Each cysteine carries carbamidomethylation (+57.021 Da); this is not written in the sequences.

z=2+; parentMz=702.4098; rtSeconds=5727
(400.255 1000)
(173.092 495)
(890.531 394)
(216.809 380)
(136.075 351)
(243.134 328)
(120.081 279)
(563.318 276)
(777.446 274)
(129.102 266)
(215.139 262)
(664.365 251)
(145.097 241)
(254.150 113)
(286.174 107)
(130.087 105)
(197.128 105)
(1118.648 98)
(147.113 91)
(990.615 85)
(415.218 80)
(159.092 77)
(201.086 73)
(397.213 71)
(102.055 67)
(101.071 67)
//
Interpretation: TALEVLLTYPGVK
Assignment confidence: secure
Competing matches: -
Calculated mass: 1402.8072 Da
Mass error: -1.5 ppm
Share of listed intensity explained: 84%
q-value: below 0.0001
Source protein: Serine acetyltransferase (cysE, A0AAX1K2D5)
Protein positions: 20-32
Organism: Streptococcus mutans
Fragment assignments: {"102.055": "imm. E", "129.102": "y1-H2O", "130.087": "y1-NH3", "136.075": "imm. Y", "145.097": "a2", "147.113": "y1", "173.092": "b2", "197.128": "int. LT-H2O", "215.139": "int. LT", "243.134": "int. LE", "254.150": "int. PGV", "286.174": "b3", "397.213": "b4-H2O", "400.255": "y4", "415.218": "b4", "563.318": "y5", "664.365": "y6", "777.446": "y7", "890.531": "y8", "1118.648": "y10"}

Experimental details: The sample originates from Streptococcus mutans serotype C. Experimental condition: material: cytoplasmic membrane; medium: Terleckyj defined medium; genotype: sfp deletion. Proteolytic enzyme: trypsin. Run on Q Exactive HF.